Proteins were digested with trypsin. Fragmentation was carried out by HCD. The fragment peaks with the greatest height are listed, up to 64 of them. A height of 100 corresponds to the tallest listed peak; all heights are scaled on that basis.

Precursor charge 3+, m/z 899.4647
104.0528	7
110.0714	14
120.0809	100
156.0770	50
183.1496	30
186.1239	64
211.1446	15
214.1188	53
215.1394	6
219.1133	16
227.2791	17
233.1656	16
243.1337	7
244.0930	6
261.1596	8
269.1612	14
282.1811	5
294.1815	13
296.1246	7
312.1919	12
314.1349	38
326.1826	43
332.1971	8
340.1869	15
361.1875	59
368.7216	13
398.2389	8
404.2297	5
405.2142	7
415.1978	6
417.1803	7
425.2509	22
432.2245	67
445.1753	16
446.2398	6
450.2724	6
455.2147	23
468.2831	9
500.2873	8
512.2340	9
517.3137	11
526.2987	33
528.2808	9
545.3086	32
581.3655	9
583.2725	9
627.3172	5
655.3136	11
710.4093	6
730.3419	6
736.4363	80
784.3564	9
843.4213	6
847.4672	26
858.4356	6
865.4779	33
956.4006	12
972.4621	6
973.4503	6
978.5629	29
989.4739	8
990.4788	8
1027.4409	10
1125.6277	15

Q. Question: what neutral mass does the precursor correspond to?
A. In daltons, 2695.372, from (m/z − 1.00728) × 3.

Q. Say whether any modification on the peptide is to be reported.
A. None.

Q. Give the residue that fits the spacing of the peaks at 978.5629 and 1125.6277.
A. Gap 147.0648: phenylalanine (F), residue mass 147.0684.

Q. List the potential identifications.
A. NVFALPTDMPIEDGAFIEPITVGLH
Confidence in the match: confident

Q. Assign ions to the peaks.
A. 156.0770 = y1, 269.1612 = y2, 326.1826 = y3, 425.2509 = y4, 526.2987 = y5, 736.4363 = y7, 368.7216 = y7²⁺, 865.4779 = y8, 978.5629 = y9, 1125.6277 = y10, 214.1188 = b2, 361.1875 = b3, 432.2245 = b4, 545.3086 = b5, 858.4356 = b8, 989.4739 = b9, 847.4672 = y8-H2O, 415.1978 = b4-NH3, 528.2808 = b5-NH3, 186.1239 = a2, 404.2297 = a4, 517.3137 = a5, 183.1496 = internal LP-CO, 211.1446 = internal LP, 215.1394 = internal IT, 219.1133 = internal FA, 233.1656 = internal FI-CO, 243.1337 = internal IE, 244.0930 = internal DGA, 261.1596 = internal FI, 282.1811 = internal ALP, 294.1815 = internal LPT-H2O, 296.1246 = internal PTD-H2O, 312.1919 = internal LPT, 314.1349 = internal PTD, 332.1971 = internal FAL, 340.1869 = internal PIE, 445.1753 = internal PTDM, 455.2147 = internal PIED, 468.2831 = internal PITVG, 512.2340 = internal PIEDG, 581.3655 = internal PITVGL, 583.2725 = internal PIEDGA, 655.3136 = internal PTDMPI, 104.0528 = imm(M), 110.0714 = imm(H), 120.0809 = imm(F), 990.4788 = b9 M+1

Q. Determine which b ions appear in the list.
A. b2, b3, b4, b5, b8 and b9.